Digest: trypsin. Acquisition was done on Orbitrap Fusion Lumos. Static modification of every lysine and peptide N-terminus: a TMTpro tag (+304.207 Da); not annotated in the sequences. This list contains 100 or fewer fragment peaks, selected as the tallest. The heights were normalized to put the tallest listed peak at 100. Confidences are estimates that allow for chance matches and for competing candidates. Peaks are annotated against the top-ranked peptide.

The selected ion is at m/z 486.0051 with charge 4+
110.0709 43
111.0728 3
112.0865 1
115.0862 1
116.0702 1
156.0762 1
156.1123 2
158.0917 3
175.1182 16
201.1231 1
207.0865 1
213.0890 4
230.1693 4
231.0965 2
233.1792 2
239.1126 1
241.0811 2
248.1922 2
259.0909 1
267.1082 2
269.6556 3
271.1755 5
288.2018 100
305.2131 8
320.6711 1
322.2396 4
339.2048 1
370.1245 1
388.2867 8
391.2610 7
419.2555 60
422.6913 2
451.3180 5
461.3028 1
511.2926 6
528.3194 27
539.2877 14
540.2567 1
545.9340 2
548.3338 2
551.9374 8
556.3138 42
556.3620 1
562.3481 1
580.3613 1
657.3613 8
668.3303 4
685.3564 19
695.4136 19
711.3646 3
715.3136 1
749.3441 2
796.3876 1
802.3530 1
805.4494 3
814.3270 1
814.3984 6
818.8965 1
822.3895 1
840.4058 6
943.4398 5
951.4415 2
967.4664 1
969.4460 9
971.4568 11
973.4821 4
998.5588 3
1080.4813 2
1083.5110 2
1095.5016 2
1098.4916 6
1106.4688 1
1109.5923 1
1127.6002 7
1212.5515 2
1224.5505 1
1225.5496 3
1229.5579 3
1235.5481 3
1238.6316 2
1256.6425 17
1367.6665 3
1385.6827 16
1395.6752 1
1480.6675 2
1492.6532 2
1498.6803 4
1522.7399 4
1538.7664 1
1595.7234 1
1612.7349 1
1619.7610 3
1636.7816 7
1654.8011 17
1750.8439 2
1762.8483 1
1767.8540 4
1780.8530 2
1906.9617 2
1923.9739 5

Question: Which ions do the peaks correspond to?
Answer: [(175.12, "y1 +R"), (288.20, "y2 +L"), (998.56, "y5 +M(+31.99)KD"), (1127.60, "y6 +E"), (1256.64, "y7 +E"), (1385.68, "y8 +E"), (1522.74, "y9 +H"), (419.26, "b1 +N"), (556.31, "b2 +H"), (685.36, "b3 +E"), (814.40, "b4 +E"), (943.44, "b5 +E"), (1106.47, "b6 +M(+31.99)"), (1538.77, "b7 +K"), (551.94, "b8+++ +D"), (158.09, "y1-NH3"), (271.18, "y2-NH3"), (1109.59, "y6-H2O"), (1238.63, "y7-H2O"), (1367.67, "y8-H2O"), (539.29, "b2-NH3"), (269.66, "b2-H2O++"), (668.33, "b3-NH3"), (796.39, "b4-H2O"), (1636.78, "b8-NH3"), (818.90, "b8-NH3++"), (391.26, "a1"), (528.32, "a2"), (657.36, "a3"), (231.10, "internal-EE-CO"), (239.11, "internal-HE-CO"), (241.08, "internal-EE-H2O"), (259.09, "internal-EE"), (267.11, "internal-HE"), (548.33, "internal-KD"), (711.36, "internal-M(+31.99)KD"), (840.41, "internal-EM(+31.99)KD"), (110.07, "imm H"), (112.09, "imm R-NH3"), (305.21, "intact tag"), (111.07, "imm H isotope")]

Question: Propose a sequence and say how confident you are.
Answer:
* NHEEEM(+31.99)KDLR (0.90)

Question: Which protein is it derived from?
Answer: Keratin, type I cytoskeletal 10 (KRT10, P13645, Homo sapiens), residues 286 to 295.

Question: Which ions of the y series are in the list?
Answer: y1, y2, y5, y6, y7, y8 and y9.